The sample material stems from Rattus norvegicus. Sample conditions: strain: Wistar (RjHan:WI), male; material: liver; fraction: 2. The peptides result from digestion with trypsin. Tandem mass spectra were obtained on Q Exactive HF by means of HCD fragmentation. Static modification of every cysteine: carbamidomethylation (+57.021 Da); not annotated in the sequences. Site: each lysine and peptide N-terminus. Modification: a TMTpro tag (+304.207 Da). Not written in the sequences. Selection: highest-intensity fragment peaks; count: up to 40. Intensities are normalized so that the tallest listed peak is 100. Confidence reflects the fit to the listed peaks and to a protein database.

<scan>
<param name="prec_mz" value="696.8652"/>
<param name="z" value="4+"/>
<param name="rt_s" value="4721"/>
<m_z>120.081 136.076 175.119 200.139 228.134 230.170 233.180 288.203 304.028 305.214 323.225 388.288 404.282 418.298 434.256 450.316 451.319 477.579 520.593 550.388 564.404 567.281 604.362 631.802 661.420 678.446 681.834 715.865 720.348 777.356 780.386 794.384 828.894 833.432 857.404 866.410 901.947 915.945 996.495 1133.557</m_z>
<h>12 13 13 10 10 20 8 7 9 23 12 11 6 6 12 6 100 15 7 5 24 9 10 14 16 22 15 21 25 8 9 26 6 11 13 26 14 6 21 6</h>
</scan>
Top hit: EGNDLYHEMIESGVINLKD 0.90
Modifications: only the fixed ones
Formula: C109[13C]14H196N26[15N]4O40S
Monoisotopic mass: 2783.4297 Da
Precursor mass error: +0.7 ppm
Intensity explained: 25%
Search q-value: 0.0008
Specificity: one end was not made by the enzyme
Peak labels: 720.348 b4; 305.214 tag ion; 996.495 b6; 661.420 y3-H2O; 631.802 b8++; 136.076 Imm-Y; 434.256 b1; 833.432 b5; 567.281 b7++; 1133.557 b7